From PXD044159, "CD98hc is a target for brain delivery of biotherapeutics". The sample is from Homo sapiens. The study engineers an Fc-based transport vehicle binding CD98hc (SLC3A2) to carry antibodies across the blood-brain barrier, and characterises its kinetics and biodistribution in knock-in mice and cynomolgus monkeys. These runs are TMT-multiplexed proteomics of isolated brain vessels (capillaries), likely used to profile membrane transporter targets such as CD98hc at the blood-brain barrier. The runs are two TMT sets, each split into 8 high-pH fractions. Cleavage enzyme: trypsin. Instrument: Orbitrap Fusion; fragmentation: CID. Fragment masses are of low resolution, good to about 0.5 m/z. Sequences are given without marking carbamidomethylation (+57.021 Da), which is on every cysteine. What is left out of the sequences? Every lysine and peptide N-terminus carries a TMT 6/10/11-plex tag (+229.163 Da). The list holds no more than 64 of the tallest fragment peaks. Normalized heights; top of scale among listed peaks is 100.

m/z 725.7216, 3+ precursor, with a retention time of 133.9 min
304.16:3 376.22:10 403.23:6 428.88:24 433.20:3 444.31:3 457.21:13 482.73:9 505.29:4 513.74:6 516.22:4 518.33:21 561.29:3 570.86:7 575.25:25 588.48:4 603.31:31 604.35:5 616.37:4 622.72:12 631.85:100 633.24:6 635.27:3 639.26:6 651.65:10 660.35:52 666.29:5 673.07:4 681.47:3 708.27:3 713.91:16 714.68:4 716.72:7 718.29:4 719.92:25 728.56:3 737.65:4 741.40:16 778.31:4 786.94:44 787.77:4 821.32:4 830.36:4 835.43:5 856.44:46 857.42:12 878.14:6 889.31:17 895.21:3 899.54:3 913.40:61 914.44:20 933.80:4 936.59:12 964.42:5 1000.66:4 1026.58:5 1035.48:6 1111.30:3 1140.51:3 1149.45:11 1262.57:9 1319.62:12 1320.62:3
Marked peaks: {"y2": 304.16, "y3": 403.23, "y8++": 428.88, "y9++": 457.21, "b6++": 482.73, "y10++": 513.74, "y4": 516.22, "b7++": 518.33, "y11++": 570.86, "b8++": 575.25, "y5": 603.31, "y5 13C": 604.35, "b9-H2O++": 622.72, "b9++": 631.85, "b3": 635.27, "b10++": 660.35, "prec-H2O+++": 719.92, "y7-H2O": 741.40, "b13++": 786.94, "b14-H2O++": 821.32, "b14++": 830.36, "y8": 856.44, "y8 13C": 857.42, "y9": 913.40, "y9 13C": 914.44, "b16++": 936.59, "b6": 964.42, "y10": 1026.58, "b7": 1035.48, "y11": 1140.51, "b8": 1149.45, "b9": 1262.57, "b10": 1319.62, "b10 13C": 1320.62}
Matches:
1. LYEAEEANLGPGVSIVER	99%
PTMs: only the fixed ones
Chemical formula: C93[13C]4H156N23[15N]O32
Explained intensity: 79%
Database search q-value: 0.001
From protein: Laminin subunit beta-1 (LAMB1, P07942)
Residues: 556-573
Species: Homo sapiens
Order not shown by the fragments: L1-E3, A4-E6, P11-V13, E17-R18